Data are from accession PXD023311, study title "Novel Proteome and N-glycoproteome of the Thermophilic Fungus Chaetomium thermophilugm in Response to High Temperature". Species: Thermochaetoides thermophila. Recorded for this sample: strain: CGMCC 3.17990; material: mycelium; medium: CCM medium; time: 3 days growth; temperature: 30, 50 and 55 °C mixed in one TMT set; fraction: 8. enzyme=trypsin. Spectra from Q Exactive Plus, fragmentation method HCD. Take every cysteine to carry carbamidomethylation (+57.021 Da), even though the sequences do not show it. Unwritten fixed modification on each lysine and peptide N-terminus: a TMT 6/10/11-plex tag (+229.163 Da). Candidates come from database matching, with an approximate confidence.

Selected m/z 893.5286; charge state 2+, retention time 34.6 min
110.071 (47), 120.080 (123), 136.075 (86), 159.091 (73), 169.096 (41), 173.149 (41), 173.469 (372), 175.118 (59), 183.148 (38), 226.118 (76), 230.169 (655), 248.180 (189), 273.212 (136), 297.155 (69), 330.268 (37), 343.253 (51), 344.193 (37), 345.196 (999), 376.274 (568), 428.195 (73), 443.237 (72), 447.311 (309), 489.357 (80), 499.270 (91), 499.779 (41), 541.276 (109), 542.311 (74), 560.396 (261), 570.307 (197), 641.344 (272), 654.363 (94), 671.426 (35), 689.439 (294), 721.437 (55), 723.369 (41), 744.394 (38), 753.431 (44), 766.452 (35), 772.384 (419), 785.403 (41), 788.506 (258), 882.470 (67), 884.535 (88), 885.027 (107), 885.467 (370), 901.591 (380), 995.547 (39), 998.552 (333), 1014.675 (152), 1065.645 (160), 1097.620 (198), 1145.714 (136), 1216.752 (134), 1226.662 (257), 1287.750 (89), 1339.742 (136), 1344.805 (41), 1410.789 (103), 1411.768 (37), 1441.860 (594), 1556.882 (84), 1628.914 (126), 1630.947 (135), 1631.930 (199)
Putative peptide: DPGAAMILVELAK (99%)
Calculated mass: 1785.0476 Da; Explained intensity: 73%; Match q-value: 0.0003; From protein: methylmalonate-semialdehyde dehydrogenase (CoA acylating) (CTHT_0053600, G0SBH5); Protein positions: 267-279; Stretches of unproven order: none
Ion assignments: [(376.274, "y1"), (447.311, "y2"), (560.396, "y3"), (689.439, "y4"), (788.506, "y5"), (901.591, "y6"), (1014.675, "y7"), (1145.714, "y8"), (1216.752, "y9"), (1344.805, "y11"), (1441.860, "y12"), (721.437, "y12++"), (345.196, "b1"), (499.270, "b3"), (570.307, "b4"), (641.344, "b5"), (772.384, "b6"), (885.467, "b7"), (998.552, "b8"), (1097.620, "b9"), (1226.662, "b10"), (1339.742, "b11"), (1410.789, "b12"), (671.426, "y4-H2O"), (542.311, "a4"), (744.394, "a6"), (226.118, "PGA internal"), (297.155, "PGAA internal"), (428.195, "PGAAM internal"), (541.276, "PGAAMI internal"), (230.169, "whole tag")]